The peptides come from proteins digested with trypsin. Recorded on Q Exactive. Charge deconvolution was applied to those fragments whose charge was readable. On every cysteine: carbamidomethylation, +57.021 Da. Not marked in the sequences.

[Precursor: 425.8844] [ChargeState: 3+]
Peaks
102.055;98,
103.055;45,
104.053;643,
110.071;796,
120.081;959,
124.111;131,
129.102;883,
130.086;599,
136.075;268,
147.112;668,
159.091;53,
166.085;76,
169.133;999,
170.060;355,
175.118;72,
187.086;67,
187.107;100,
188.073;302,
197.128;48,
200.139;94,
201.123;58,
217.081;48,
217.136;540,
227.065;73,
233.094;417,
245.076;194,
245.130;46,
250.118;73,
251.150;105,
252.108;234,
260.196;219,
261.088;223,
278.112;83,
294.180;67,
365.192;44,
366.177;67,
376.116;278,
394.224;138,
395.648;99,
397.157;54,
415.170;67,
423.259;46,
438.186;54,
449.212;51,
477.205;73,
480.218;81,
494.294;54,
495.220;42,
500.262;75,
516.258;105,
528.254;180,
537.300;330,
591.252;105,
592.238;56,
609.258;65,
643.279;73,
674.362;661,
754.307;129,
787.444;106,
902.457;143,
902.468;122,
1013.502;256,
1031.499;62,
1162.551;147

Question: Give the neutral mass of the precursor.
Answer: Neutral mass: 1274.631 Da; formula: (m/z − 1.00728) × 3.

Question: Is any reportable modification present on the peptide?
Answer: No, none to report.

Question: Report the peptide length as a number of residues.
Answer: 10 amino acid residues.

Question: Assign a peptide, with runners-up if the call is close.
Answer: IMEDLHNYLK (high)

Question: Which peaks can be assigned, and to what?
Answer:
ion	m/z
y1	147.112
y2	260.196
y3	423.259
y4	537.300
y5	674.362
y6	787.444
y6++	394.224
y7	902.468
y8++	516.258
y9	1162.551
b2	245.130
y1-H2O	129.102
y1-NH3	130.086
y8-H2O	1013.502
a2	217.136
internal ED-CO	217.081
internal ED-H2O	227.065
internal ME-CO	233.094
internal ED	245.076
internal NY-CO	250.118
internal LH	251.150
internal HN	252.108
internal ME	261.088
internal NY	278.112
internal LHN	365.192
internal DLH	366.177
internal MED	376.116
internal HNY	415.170
internal DLHN	480.218
internal EDLH	495.220
internal LHNY	528.254
imm(E)	102.055
imm(M)	104.053
imm(H)	110.071
imm(Y)	136.075

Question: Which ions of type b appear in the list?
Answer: b2.

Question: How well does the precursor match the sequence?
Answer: m/z calculated: 425.8849. Resulting error: -1.2 ppm.

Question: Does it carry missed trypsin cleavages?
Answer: There are none.